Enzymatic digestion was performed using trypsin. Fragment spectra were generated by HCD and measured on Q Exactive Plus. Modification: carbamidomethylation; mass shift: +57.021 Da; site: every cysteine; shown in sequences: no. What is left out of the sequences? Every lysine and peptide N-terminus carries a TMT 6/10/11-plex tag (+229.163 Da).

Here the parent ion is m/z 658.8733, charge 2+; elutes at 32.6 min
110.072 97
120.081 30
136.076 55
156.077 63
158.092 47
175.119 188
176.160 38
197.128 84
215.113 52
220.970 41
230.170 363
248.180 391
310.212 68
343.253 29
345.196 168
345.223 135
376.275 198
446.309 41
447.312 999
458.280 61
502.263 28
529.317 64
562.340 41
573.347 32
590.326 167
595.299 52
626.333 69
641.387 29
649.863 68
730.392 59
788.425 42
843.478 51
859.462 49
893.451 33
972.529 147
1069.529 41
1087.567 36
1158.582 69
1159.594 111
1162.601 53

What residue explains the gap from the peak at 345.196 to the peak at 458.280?
The separation is 113.084, consistent with leucine or isoleucine (L/I) at residue mass 113.084.

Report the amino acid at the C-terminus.
Arginine (R)

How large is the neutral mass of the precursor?
Neutral mass: 1315.732 Da; formula: (m/z − 1.00728) × 2.

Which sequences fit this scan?
DLASGGLELGR (very strong, 99%)

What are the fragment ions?
intact tag 230.17
y1 175.12
b1 345.20
y3 345.22
prec-18^2 649.86
b3 529.32
b2 458.28
b6 730.39
y2-17 215.11
b7 843.48
y9 859.46
y1-17 158.09
y8 788.43

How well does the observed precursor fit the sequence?
The calculated value is m/z 658.8722, and the resulting error is +1.7 ppm.